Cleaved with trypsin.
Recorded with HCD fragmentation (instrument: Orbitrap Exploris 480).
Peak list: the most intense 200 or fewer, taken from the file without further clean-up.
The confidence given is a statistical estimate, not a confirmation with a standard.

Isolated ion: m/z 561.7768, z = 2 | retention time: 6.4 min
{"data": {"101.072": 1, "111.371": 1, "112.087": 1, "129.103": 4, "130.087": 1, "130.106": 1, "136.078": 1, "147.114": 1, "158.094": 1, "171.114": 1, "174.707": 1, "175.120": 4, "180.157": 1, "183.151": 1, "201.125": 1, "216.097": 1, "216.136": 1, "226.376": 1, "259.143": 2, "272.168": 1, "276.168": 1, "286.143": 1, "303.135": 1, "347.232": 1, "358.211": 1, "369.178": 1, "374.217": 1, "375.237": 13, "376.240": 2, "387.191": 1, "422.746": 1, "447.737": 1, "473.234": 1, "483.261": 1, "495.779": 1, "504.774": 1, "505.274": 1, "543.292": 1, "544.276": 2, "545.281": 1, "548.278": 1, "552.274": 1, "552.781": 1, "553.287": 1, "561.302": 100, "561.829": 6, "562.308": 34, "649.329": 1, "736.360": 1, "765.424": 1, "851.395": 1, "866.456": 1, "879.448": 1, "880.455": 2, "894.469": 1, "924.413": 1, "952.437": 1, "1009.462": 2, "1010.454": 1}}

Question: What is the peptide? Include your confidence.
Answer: IGTDSTGQSTR, 99%

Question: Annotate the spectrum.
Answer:
- y1+, 175.120
- y2-NH3+, 259.143
- y10+, 1009.462
- y8+, 851.395
- b4+, 387.191
- y7+, 736.360
- y9+, 952.437
- y6+, 649.329
- y1-NH3+, 158.094
- y5+, 548.278
- b4-H2O+, 369.178
- y2+, 276.168
- imm R-NH3, 112.087
- b2+, 171.114
- imm Q, 101.072

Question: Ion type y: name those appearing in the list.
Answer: y1, y2, y5, y6, y7, y8, y9 and y10.

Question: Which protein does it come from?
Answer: Uncharacterized protein (C3Y92_04610, A0A4V0YQJ9, Solidesulfovibrio carbinolicus), residues 542 to 552.